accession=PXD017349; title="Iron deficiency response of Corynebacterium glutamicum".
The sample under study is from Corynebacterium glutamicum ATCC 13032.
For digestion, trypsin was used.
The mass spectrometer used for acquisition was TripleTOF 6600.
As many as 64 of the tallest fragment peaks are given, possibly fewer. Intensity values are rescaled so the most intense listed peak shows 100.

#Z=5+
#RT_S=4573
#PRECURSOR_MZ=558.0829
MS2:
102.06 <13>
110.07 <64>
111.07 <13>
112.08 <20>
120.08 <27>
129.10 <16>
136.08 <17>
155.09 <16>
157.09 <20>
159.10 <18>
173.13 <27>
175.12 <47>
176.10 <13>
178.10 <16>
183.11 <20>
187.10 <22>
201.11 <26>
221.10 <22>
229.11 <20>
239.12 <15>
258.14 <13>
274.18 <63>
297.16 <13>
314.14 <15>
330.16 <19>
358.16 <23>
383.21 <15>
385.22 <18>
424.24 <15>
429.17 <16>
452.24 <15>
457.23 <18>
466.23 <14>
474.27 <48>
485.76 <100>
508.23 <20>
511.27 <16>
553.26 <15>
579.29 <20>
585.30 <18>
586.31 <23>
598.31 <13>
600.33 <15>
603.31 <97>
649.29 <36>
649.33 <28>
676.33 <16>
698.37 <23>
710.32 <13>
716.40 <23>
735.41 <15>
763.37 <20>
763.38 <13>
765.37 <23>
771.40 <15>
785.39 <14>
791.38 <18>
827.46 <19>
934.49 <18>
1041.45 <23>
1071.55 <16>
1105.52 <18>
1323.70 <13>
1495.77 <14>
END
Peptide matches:
1. HM[Oxidation]HVQIIDDVAGHTLAAASSIEAEVR	strong, 90%
Molecular formula: C118H192N36O40S
Calculated mass: 2785.3817 Da
Intensity explained: 34%
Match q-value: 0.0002
Protein: Large ribosomal subunit protein uL18 (rplR, Q8NSX6)
Species: Corynebacterium glutamicum
Stretches of unproven order: H1-Q5, I6-D9, V10-S20, A23-E24
Fragment assignments:
y(5): 603.31
imm. H: 110.07
y(2): 274.18
y(4): 474.27
y(1): 175.12
b(5): 649.29
y(6): 716.40
b(3)-CH4SO: 358.16
b(2)-CH4SO: 221.10
y(3)-H2O: 385.22
b(9): 1105.52
y(5)-H2O: 585.30
b(9)++: 553.26
y(12)-NH3++: 600.33